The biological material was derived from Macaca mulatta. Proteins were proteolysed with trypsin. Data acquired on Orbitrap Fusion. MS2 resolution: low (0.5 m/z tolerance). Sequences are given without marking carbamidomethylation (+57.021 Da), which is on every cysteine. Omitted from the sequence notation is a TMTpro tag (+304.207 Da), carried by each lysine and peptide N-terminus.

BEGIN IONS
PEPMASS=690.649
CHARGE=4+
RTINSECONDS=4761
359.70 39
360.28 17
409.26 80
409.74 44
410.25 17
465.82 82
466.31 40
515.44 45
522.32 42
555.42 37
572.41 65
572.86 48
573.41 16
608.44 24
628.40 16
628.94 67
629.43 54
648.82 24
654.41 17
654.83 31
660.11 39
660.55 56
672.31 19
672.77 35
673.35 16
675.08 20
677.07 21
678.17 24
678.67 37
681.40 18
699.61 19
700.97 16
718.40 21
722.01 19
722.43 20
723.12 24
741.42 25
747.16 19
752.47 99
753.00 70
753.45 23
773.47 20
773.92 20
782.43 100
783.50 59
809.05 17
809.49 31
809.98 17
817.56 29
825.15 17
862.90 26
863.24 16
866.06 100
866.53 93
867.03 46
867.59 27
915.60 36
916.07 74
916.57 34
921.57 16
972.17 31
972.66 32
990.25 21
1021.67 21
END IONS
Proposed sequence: HLYVLVNLCEKPYPLHR
Certainty: very high
Modifications: only the fixed ones
Theoretical neutral mass: 2758.5602 Da
Explained intensity: 44%
Cleavages seen: 10 of 16
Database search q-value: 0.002
Order not fixed by the main ion series: H1-L2, E10-K11, P12-Y13, P14-R17
Annotated peaks: 359.70 b3++, 409.26 b4++, 465.82 b5++, 515.44 b6++, 522.32 y4, 555.42 b2, 572.41 b7++, 628.94 b8++, 672.77 y8++, 718.40 b3, 752.47 y9++, 773.47 b10++ or y16+++, 782.43 y6, 783.50 y6 iso1, 809.05 y10++, 817.56 b4, 866.06 y11++, 915.60 y12++, 972.17 y13++, 1021.67 y14++